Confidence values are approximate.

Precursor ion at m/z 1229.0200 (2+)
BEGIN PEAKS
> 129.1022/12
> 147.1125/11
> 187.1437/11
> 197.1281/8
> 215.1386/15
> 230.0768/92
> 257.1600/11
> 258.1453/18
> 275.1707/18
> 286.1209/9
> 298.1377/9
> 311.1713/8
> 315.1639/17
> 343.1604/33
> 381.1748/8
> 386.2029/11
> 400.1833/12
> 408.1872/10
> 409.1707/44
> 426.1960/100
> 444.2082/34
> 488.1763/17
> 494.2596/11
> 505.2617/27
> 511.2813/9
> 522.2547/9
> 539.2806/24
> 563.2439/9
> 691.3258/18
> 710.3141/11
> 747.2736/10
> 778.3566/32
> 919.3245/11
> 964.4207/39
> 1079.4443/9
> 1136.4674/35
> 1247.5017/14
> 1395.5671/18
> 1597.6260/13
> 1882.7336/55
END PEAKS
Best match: DNLTLW[Oxidation]TSDMQGDGESGETEQK
Certainty: 90%
Alternative assignments: DNLTLWTSDM[Oxidation]QGDGESGETEQK, probability 10%
Modifications: oxidation on W6
Monoisotopic mass: 2456.0285 Da
Error: -1.3 ppm
Intensity explained: 78%
Precursor neutral mass: 2456.025 Da
Order not shown by the fragments: D1-N2, L5-T7, S8-D9, M10-Q11, G14-E15, G17-E18, T19-E20
Ions assigned for the leading candidate:
- b4-H2O, 426.1960
- b2, 230.0768
- y17-H2O, 1882.7336
- y9, 964.4207
- y11, 1136.4674
- b4, 444.2082
- b3, 343.1604
- y7, 778.3566
- y4, 505.2617
- b5-H2O, 539.2806
- y2, 275.1707
- y13, 1395.5671
- y6, 691.3258
- y2-NH3, 258.1453
- a3, 315.1639
- int LT, 215.1386
- y12-NH3, 1247.5017
- y15, 1597.6260
- y1-H2O, 129.1022
- y1, 147.1125
- int LT-CO, 187.1437
- y2-H2O, 257.1600
- y3-H2O, 386.2029
- y10, 1079.4443
- int LT-H2O, 197.1281

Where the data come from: Organisms in this study: Spodoptera frugiperda and Trichoplusia ni. The sample: strain: Sf21; material: cells; extract: tryptic peptides, high pH reversed-phase prefractionated; method: MaxQuant Andromeda peak list, HCD FTMS. Proteins were proteolysed with trypsin. Peaks come from MaxQuant's processed lists, in which most multiply charged fragments are given as 1+.